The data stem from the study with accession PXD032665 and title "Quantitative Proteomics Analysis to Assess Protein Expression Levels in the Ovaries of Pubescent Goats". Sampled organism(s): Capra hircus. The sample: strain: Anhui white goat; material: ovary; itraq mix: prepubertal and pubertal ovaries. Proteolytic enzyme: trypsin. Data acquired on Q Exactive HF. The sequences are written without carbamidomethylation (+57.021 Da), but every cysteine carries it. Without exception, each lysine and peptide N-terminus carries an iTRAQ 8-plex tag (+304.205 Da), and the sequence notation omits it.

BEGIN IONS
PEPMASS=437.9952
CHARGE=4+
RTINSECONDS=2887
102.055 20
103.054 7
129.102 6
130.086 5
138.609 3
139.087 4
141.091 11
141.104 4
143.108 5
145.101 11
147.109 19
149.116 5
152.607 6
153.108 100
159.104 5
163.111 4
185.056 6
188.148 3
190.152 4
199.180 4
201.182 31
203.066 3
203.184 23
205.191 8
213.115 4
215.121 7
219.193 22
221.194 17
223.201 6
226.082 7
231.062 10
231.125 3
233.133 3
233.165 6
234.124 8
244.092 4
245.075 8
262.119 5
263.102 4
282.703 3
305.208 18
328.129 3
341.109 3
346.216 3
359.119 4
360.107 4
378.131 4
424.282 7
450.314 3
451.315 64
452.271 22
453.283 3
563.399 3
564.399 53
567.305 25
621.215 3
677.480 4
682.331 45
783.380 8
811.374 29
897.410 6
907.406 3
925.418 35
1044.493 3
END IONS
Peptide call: FDDENFILK
P(correct): 99%
Other possibilities: none in contention
Mods: only the fixed ones
Monoisotopic mass: 1747.9606 Da
Error: -5.1 ppm
Intensity explained: 42%
Cleavages seen: 7 of 8
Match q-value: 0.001
Measured neutral mass: 1747.952 Da
Peak labels: 102.055 = imm. E, 282.703 = y2²⁺, 305.208 = cleaved tag, 341.109 = int. DEN-H2O, 359.119 = int. DEN, 424.282 = a1, 451.315 = y1, 564.399 = y2, 567.305 = b2, 677.480 = y3, 682.331 = b3, 783.380 = a4, 811.374 = b4, 907.406 = b5-H2O, 925.418 = b5